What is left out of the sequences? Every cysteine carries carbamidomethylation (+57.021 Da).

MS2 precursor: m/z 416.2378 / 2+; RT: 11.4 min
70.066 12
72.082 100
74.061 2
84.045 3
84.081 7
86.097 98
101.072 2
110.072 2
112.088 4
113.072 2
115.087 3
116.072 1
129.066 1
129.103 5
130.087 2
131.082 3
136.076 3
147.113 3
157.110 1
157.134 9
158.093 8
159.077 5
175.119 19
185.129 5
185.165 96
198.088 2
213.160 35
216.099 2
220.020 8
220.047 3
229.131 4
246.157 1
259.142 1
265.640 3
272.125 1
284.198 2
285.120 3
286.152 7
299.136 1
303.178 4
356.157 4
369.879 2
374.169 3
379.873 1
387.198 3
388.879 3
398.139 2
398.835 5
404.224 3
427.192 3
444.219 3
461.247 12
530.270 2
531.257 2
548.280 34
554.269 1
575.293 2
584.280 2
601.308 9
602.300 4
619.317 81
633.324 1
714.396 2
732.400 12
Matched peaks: y2 +RQ 303.178, y4 +SA 461.247, y5 +S 548.280, y6 +A 619.317, y7 +L 732.400, b2 +VL 213.160, b3 +A 284.198, y1-H2O 129.066, y2-NH3 286.152, y4-NH3 444.219, y5-H2O 530.270, y5-NH3 531.257, y5-H2O²⁺ 265.640, y6-H2O 601.308, y7-H2O 714.396, a2 185.165, AS-CO internal 131.082, LA-CO internal 157.134, AS internal 159.077, LA internal 185.129, immonium V 72.082, immonium Q-NH3 84.045, immonium L/I 86.097, immonium Q 101.072, immonium R-NH3 112.088
Sequence: VLASSARQ [very strong, 99%]
PTMs: none; Chemical formula: C34H62N12O12; Error: +0.0 ppm; Share of listed intensity explained: 80%; Bond coverage: 5 of 7; From protein: Albumin (ALB, P02769); Termini: one end was not made by the enzyme

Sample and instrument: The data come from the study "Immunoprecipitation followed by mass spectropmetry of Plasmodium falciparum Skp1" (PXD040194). Organism(s): Plasmodium falciparum 3D7. Proteins were subjected to digestion with trypsin. The mass spectrometer used was Q Exactive HF, with HCD as the fragmentation method.